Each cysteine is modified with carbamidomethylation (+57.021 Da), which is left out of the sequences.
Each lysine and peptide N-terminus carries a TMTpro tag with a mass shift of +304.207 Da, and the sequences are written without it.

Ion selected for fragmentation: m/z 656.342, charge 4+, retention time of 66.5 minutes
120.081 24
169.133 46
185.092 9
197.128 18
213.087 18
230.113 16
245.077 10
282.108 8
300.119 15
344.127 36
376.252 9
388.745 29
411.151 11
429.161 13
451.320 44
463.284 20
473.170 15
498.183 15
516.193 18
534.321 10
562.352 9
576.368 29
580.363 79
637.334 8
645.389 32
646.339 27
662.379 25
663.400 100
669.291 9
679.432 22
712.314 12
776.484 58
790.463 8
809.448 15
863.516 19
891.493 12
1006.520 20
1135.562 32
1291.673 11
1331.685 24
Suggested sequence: ASLSPMDEPVPDSESPVEK [confident]
Calculated mass: 2621.3391 Da | From protein: Microtubule-associated protein 1B (Map1b, P14873) | Location: 1370-1388 | Residues the ladder does not order: P5-M6, P9-V10, P11-E14
Assignments:
int PV-CO	169.133
int SP	185.092
int PV	197.128
int PD	213.087
int DE	245.077
int PDS-H2O	282.108
int PDS	300.119
int PMD	344.127
b1	376.252
y4^2	388.745
int PDSE	429.161
y1	451.320
b2	463.284
int PMDE	473.170
int PDSES	516.193
y2-H2O	562.352
b3	576.368
y2	580.363
y9-H2O^2	637.334
b4-H2O	645.389
y9^2	646.339
b4	663.400
int PMDEPV	669.291
y3	679.432
y4	776.484
y5	863.516
b6	891.493
b7	1006.520
b8	1135.562
y9	1291.673
b10	1331.685

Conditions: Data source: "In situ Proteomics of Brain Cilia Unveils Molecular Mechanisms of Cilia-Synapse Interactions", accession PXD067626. The sample originates from Mus musculus. Conditions of this sample: extract: streptavidin-enriched biotinylated proteins; fraction: fraction 3. Proteins were proteolysed with trypsin. Fragmentation was done with HCD.